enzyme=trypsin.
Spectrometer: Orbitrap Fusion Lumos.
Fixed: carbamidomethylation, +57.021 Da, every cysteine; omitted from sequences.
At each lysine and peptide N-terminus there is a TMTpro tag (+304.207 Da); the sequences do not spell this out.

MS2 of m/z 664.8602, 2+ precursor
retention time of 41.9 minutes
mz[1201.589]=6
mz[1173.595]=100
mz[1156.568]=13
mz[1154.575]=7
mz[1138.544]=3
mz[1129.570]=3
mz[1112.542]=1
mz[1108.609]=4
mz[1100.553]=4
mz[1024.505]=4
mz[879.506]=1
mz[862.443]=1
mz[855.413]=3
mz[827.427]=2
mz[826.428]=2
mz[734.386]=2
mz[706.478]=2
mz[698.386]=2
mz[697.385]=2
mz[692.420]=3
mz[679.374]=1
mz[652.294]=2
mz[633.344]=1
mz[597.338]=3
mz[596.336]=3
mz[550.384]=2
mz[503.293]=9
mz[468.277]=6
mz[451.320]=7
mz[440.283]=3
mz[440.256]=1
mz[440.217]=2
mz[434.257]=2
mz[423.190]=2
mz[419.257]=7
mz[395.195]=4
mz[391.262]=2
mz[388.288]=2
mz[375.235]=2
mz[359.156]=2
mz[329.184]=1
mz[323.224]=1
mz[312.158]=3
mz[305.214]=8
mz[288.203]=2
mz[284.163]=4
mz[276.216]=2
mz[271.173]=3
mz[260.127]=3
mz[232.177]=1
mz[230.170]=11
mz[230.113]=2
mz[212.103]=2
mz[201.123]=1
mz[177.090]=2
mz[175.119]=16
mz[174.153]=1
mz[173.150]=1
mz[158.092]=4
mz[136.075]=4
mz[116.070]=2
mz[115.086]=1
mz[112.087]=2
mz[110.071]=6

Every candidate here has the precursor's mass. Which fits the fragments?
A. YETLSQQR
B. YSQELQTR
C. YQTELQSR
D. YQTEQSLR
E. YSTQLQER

D
Per candidate, the matched b and y ions number 2 for A, 2 for B, 6 for C, 8 for D and 2 for E.

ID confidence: 0.99
Labelled peaks: 112.087 = Imm-R-NH3 | 136.075 = Imm-Y | 158.092 = y1-NH3 | 175.119 = y1 | 271.173 = y2-NH3 | 288.203 = y2 | 305.214 = whole tag | 375.235 = y3 | 440.283 = a1 | 468.277 = b1 | 503.293 = y4 | 596.336 = b2 | 679.374 = b3-H2O | 697.385 = b3 | 826.428 = b4